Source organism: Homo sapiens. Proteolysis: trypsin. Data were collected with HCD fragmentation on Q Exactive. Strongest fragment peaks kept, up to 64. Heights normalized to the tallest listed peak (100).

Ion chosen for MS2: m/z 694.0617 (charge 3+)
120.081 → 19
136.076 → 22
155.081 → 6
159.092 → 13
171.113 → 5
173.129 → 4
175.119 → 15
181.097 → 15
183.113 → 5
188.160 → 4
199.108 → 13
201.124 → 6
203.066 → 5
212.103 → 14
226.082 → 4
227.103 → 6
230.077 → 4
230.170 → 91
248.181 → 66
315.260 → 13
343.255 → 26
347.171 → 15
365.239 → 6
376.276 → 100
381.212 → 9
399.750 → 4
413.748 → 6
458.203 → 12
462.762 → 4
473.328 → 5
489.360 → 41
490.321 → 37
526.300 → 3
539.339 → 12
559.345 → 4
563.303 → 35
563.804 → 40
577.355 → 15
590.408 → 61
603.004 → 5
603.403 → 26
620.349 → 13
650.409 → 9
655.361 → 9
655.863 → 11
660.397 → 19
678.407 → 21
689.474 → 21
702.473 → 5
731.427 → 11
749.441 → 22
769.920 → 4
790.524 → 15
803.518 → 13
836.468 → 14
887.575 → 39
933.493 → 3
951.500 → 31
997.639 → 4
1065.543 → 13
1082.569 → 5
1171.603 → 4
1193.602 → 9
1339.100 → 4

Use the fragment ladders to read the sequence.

The 3+ precursor ion, m/z 694.0617, has neutral mass 2079.163 Da.

From a start of water plus a proton (19.018), the y ions read from the C-terminal end:
y1 376.276: +357.258 = K(+229.16)
y2 489.360: +113.084 = L/I
y3 590.408: +101.048 = T
y4 689.474: +99.066 = V
y5 790.524: +101.050 = T
y6 887.575: +97.051 = P
From the last y ion up to MH+: 1192.60 = a stretch of undetermined residues

b ladder (N-terminus first), start = proton (1.007):
b1 343.255: +342.248 = L/I with the terminal +229.16
b2 490.321: +147.066 = F
b3 577.355: +87.034 = S
b4 678.407: +101.052 = T
b5 749.441: +71.034 = A
b6 836.468: +87.027 = S
b7 951.500: +115.032 = D
b8 1065.543: +114.043 = N
b9 1193.602: +128.059 = Q

The spectrum matches (tmt)-IFSTASDNQPTVTIK(tmt), whose calculated mass is 2079.162 Da. Telling L from I takes more than these masses.

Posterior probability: 0.99
Peak assignments:
y1: 376.28
y2: 489.36
y3: 590.41
y4: 689.47
y5: 790.52
y6: 887.58
b1: 343.26
b2: 490.32
b3: 577.36
b4: 678.41
b5: 749.44
b6: 836.47
b7: 951.50
b8: 1065.54
b9: 1193.60
b3-H2O: 559.35
b4-H2O: 660.40
b5-H2O: 731.43
b7-H2O: 933.49
a1: 315.26
a4: 650.41
int PT-CO: 171.11
int TV-CO: 173.13
int PT-H2O: 181.10
int TV-H2O: 183.11
int PT: 199.11
int TV: 201.12
int SD: 203.07
int DN: 230.08
immonium F: 120.08
whole tag: 230.17